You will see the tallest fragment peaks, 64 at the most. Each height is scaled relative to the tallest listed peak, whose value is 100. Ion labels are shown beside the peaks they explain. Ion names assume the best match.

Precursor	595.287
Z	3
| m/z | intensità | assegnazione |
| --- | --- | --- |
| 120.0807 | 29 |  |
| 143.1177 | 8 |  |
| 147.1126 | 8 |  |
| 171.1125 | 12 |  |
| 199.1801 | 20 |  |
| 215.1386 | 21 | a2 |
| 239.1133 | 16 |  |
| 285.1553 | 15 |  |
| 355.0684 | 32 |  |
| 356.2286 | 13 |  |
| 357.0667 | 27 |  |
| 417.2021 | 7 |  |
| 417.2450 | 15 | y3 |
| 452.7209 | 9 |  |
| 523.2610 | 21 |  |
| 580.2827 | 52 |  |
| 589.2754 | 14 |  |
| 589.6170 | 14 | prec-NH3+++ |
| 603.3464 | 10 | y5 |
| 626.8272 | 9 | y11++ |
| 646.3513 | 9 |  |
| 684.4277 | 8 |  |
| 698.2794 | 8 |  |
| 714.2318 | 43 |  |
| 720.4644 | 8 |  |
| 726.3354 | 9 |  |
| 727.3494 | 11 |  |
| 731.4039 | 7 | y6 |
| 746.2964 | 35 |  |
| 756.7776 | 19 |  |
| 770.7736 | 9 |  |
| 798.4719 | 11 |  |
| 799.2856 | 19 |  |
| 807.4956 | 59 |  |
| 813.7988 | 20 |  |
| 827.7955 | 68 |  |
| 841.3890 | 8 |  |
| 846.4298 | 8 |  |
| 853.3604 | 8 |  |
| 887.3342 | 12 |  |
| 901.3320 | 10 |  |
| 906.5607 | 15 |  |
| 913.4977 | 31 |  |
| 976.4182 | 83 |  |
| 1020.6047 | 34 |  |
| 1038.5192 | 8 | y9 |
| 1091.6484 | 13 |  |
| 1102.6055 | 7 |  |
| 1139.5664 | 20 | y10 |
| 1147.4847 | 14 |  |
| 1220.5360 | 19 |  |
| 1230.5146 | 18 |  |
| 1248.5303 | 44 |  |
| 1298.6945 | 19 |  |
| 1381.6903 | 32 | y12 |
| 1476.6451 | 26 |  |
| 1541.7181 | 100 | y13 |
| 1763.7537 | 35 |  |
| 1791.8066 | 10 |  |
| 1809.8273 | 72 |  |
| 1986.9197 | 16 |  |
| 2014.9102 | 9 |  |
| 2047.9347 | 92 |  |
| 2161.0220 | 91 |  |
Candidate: EIC[+57.0215]ELTGIDQSVLER and a sodium ion in place of a proton (+21.982 Da), position not fixed by the fragments (90%)
Protein match: Unconventional myosin-Ib (MYO1B, O43795)
Position in protein: 308-322
Observed mass: 1782.839 Da

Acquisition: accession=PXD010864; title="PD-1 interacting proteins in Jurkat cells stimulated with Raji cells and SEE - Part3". This sample is of Homo sapiens origin. Sample conditions: strain: Jurkat T cells with Raji B cells; material: cell lysate; extract: Strep-Tactin affinity purification of PD-1 complexes. The protein sample was treated with trypsin for digestion. Measurements were performed with Orbitrap Fusion Lumos as the instrument. The peak lists were processed by MaxQuant, which moves fragments of known charge to their 1+ m/z.